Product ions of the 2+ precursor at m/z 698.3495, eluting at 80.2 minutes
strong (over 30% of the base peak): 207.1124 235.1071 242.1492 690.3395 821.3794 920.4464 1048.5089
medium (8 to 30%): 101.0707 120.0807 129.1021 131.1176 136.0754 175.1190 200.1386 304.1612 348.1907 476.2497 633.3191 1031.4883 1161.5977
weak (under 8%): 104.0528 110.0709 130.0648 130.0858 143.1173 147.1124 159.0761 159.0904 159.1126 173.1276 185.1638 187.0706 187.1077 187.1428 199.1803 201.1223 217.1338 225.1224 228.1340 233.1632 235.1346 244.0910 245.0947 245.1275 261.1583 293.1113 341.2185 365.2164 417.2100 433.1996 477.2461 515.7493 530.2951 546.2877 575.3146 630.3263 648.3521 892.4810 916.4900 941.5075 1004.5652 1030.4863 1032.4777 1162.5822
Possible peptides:
1. SFLQVMGSLEER (prob. 0.99)
Elemental formula: C60H98N16O20S
Calculated mass: 1394.6864 Da
Error: -1.4 ppm
Matched intensity: 79%
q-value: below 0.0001
Species: Nasonia vitripennis
Peaks accounted for:
y7 821.3794
y8 920.4464
b2 235.1071
y6 690.3395
a2 207.1124
int LQ 242.1492
y9 1048.5089
b3 348.1907
Imm-F 120.0807
y1 175.1190
y2 304.1612
b4 476.2497
y9-NH3 1031.4883
y10 1161.5977
y5 633.3191
Imm-Q 101.0707
int QV-CO 200.1386
int QV 228.1340
int LQV 341.2185
y9-H2O++ 515.7493
y3 433.1996
b5 575.3146
y4 546.2877
int SL-CO 173.1276
int SL 201.1223
Imm-M 104.0528
int FL-CO 233.1632
int FL 261.1583

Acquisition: The material is from Nasonia vitripennis. Proteins were proteolysed with trypsin. The mass spectrometer was Q Exactive HF.